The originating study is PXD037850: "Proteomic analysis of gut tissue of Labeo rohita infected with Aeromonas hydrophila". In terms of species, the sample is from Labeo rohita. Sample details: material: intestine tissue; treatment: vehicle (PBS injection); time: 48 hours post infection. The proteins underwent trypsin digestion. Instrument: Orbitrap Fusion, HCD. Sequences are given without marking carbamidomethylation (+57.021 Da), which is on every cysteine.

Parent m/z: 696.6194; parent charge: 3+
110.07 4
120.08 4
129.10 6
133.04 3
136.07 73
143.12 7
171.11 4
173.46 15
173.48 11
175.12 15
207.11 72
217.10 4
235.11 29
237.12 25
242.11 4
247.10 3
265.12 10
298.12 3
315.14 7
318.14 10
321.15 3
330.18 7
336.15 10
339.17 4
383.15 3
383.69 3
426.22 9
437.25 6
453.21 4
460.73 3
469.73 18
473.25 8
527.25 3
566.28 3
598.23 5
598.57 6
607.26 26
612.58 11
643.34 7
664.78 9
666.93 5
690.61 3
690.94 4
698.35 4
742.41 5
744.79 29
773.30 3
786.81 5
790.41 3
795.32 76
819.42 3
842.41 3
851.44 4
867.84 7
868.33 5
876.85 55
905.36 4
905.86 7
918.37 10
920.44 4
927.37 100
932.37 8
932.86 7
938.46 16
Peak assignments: 175.12: y1+ | 437.25: y3+ | 566.28: y4+ | 851.44: y6+ | 426.22: y6++ | 527.25: y8++ | 607.26: y9++ | 664.78: y10++ | 744.79: y11++ | 795.32: y12++ | 876.85: y13++ | 927.37: y14++ | 235.11: b2+ | 336.15: b3+ | 321.15: y2-NH3+ | 339.17: y5-H2O++ | 786.81: y12-NH3++ | 867.84: y13-H2O++ | 868.33: y13-NH3++ | 918.37: y14-H2O++ | 217.10: b2-H2O+ | 318.14: b3-H2O+ | 207.11: a2+ | 690.61: parent-H2O+++ | 690.94: parent-NH3+++ | 237.12: internal YT-CO | 247.10: internal YT-H2O | 265.12: internal YT | 133.04: immonium C(cam) | 136.07: immonium Y
Sequences that fit:
- AYTYTCDCSDREEVYR, secure
Calculated monoisotopic mass: 2086.8361 Da
Precursor error: +0.2 ppm
Matched intensity: 74%
Backbone bonds with an ion: 11 of 15
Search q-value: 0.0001
Measured neutral mass: 2086.836 Da
Residues the ladder does not order: A1-Y2, S9-D10, R11-E12, V14-Y15